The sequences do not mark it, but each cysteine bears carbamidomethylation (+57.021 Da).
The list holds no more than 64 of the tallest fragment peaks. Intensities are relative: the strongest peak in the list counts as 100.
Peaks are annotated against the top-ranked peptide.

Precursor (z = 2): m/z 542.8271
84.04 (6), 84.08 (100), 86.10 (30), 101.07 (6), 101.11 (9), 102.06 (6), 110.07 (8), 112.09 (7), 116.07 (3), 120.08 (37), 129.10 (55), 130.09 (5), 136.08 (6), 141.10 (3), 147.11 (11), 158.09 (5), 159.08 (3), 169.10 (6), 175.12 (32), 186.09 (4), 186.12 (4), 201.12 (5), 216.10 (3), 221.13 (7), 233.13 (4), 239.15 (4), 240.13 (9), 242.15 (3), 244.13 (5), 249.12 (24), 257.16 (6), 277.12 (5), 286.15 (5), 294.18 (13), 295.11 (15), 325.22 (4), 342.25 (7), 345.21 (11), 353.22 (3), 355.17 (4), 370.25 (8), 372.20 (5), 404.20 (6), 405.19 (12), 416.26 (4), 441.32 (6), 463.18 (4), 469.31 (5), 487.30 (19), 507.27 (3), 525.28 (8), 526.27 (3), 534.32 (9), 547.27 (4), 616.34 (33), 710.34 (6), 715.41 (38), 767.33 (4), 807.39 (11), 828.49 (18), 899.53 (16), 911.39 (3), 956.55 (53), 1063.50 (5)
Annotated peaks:
mz,ion
175.12,y1
416.26,y3
487.30,y4
616.34,y5
715.41,y6
828.49,y7
899.53,y8
956.55,y9
186.12,b2
257.16,b3
370.25,b4
469.31,b5
158.09,y1-NH3
169.10,b2-NH3
239.15,b3-H2O
240.13,b3-NH3
353.22,b4-NH3
101.11,a1
342.25,a4
441.32,a5
534.32,parent-NH3^2+
242.15,int. QL
84.04,imm E-H2O
84.08,imm K-NH3
86.10,imm L/I
101.07,imm Q
102.06,imm E
112.09,imm R-NH3
Peptide candidates:
  KGALVEAQLR, 99%
Modified residues: none | Molecular formula: C47H85N15O14 | Monoisotopic mass: 1083.6400 Da | Cleavages seen: 8 of 9 | Precursor neutral mass: 1083.640 Da | Order not shown by the fragments: Q8-L9

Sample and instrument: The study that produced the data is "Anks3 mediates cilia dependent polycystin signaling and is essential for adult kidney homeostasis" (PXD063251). The origin of the sample is Mus musculus. Recorded for this sample: strain: Pkd1 flox/flox; Pax8rtTA; TetOCre; material: primary kidney cell culture; extract: anti-Anks3 immunoprecipitate, 75 kDa gel band. Enzyme used for proteolysis: trypsin. Mass spectrometer used: Q Exactive Plus.